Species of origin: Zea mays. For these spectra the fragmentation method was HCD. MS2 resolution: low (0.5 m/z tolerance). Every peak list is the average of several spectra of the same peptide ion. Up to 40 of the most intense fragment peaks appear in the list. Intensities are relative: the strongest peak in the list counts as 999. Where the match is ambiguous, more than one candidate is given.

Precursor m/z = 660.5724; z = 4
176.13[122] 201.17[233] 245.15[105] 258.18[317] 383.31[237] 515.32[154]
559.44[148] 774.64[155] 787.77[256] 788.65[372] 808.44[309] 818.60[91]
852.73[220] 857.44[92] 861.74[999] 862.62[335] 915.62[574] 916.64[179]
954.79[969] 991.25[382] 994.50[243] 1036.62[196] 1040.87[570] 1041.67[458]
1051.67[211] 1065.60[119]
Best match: DFLSPTAWFEQEHHPGYTIVHK 0.90
Modifications: none
Elemental formula: C124H171N31O34
Theoretical neutral mass: 2638.2605 Da
Cleavages seen: 6 of 21
Annotated peaks: {"245.15": "b2-H2O", "383.31": "y3", "787.77": "y13++ or y20-NH3+++", "852.73": "y14-H2O++", "861.74": "y14++", "954.79": "y15++", "1040.87": "y17++", "1051.67": "y9", "1065.60": "b9"}